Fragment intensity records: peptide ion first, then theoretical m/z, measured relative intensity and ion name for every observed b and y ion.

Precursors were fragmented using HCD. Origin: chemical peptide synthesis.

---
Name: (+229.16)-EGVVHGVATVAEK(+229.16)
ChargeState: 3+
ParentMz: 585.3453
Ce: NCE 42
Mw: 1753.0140
masses: [1003.599,946.577,907.520,847.509,808.451,776.472,751.430,675.424,614.371,576.355,515.303,505.318,489.782,454.264,416.234,404.729,376.276,376.219,359.213]
heights: [30,20,10,120,40,110,40,140,999,380,599,170,50,130,120,789,250,589,30]
annotation: ["y8","y7","b7","y6","b6","y5","b5","y4","b4","y3","b3","y2","b8^2","b7^2","b2","b6^2","y1","b5^2","b1"]

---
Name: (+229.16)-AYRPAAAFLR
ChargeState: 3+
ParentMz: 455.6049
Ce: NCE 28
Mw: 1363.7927
masses: [1077.604,745.436,648.383,620.372,595.848,577.346,539.306,532.804,506.309,465.772,464.271,451.272,435.271,430.253,394.734,373.221,359.216,310.690,301.207,289.176,288.203,175.119]
heights: [20,330,60,30,500,220,719,60,210,210,110,30,110,50,20,210,10,999,70,20,30,529]
annotation: ["b8","y7","y6","b3","b9^2","y5","b8^2","y9^2","y4","b7^2","b2","y8^2","y3","b6^2","b5^2","y7^2","b4^2","b3^2","b1","y5^2","y2","y1"]

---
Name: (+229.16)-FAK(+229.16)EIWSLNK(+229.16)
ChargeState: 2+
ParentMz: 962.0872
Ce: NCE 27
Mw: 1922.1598
masses: [1547.899,1433.856,1320.772,1233.740,1118.641,1047.660,989.598,934.576,876.514,805.534,774.453,773.971,738.453,690.435,603.403,490.319,448.276,377.239,376.276]
heights: [240,210,250,400,340,729,609,789,999,500,599,709,310,749,360,889,230,519,999]
annotation: ["b9","b8","b7","b6","y7","b5","y6","b4","y5","b3","b9^2","y9^2","y8^2","y4","y3","y2","b2","b1","y1"]